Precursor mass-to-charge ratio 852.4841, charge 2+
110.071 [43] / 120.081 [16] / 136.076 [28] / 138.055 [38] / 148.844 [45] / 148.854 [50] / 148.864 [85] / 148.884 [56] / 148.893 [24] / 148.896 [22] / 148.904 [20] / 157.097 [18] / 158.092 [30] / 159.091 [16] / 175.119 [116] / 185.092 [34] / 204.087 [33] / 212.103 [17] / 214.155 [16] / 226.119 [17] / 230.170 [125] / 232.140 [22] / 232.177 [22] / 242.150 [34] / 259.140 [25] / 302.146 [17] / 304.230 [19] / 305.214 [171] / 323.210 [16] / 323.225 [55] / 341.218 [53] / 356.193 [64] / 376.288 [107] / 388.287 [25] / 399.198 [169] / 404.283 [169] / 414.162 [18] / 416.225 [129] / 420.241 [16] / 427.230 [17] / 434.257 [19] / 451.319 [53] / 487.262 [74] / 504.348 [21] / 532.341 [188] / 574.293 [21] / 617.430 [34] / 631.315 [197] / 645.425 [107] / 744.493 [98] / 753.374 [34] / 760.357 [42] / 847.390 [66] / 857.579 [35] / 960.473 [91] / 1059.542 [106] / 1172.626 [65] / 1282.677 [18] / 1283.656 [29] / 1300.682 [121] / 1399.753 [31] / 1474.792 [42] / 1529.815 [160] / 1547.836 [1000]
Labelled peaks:
631.315 y7
532.341 b2
305.214 whole tag
404.283 b1
399.198 y4-NH3
416.225 y4
1300.682 y13
175.119 y1
645.425 b3
376.288 a1
1059.542 y11
744.493 b4
960.473 y10
487.262 y5
847.390 y9
1172.626 y12
341.218 internal-QIV
760.357 y8
857.579 b5
242.150 internal-QI
617.430 a3
185.092 internal-PS
158.092 y1-NH3
1283.656 y13-NH3
232.140 y2
574.293 y6
504.348 a2
1282.677 y13-H2O
157.097 internal-PS-CO
302.146 y3-NH3
214.155 internal-QI-CO
Top hit: (tmtpro)-VQIVLSEGSAPSGR, secure
Chemical formula: C67[13C]7H127N19[15N]2O24
Calculated mass: 1702.9538 Da
Bond coverage: 12 of 13
Protein match: Sushi domain-containing protein 6 (Susd6, Q8BGE4)
Residues: 195-208
Protein's organism: Mus musculus
Residues whose order the peaks leave open: P11-S12

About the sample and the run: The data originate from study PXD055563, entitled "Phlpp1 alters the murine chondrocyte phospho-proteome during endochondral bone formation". The sample under study is from Mus musculus. Sample details: material: chondrocytes; extract: total protein (unenriched); fraction: 07. The digest was prepared with trypsin. Tandem mass spectra were obtained on Orbitrap Fusion Lumos.